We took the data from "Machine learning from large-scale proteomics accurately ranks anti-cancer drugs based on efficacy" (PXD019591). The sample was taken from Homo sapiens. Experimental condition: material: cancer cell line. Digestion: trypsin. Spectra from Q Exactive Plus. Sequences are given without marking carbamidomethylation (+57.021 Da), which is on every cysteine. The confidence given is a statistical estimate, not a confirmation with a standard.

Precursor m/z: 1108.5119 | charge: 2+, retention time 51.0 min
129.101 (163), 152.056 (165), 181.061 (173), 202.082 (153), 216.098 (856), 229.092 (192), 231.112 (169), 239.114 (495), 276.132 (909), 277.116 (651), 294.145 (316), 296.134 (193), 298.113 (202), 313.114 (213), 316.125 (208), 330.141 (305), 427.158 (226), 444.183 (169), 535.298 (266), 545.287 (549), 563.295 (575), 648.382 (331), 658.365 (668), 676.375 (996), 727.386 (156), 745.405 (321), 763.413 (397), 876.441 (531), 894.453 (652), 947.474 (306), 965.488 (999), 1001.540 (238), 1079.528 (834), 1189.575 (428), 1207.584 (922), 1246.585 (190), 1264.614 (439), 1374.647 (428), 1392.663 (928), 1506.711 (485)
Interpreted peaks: 202.082 [int NS]; 216.098 [int NT]; 229.092 [int NN]; 239.114 [b2]; 276.132 [y2-H2O]; 277.116 [y2-NH3]; 294.145 [y2]; 296.134 [b3]; 298.113 [int NNS-H2O]; 316.125 [int NNS]; 330.141 [int NTN]; 444.183 [int NTNN]; 535.298 [a6]; 545.287 [b6-H2O]; 563.295 [b6]; 648.382 [a7]; 658.365 [b7-H2O]; 676.375 [b7]; 745.405 [b8-H2O]; 763.413 [b8]; 876.441 [b9-H2O]; 894.453 [b9]; 947.474 [b10-H2O]; 965.488 [b10]; 1079.528 [b11]; 1189.575 [b12-H2O]; 1207.584 [b12]; 1246.585 [b13-H2O]; 1264.614 [b13]; 1374.647 [b14-H2O]; 1392.663 [b14]; 1506.711 [b15]
Peptide candidates:
* HTGPGLLSMANQGQNTNNSQF (firm)
Mods: none; Chemical formula: C91H142N30O33S; Theoretical neutral mass: 2215.0076 Da; Error: +0.7 ppm; From protein: E3 SUMO-protein ligase RanBP2 (RANBP2, P49792); Protein positions: 3152-3172; Observed mass: 2215.009 Da; Specificity: one end was not made by the enzyme; Residues the ladder does not order: H1-T2, P4-L6, T16-S19, Q20-F21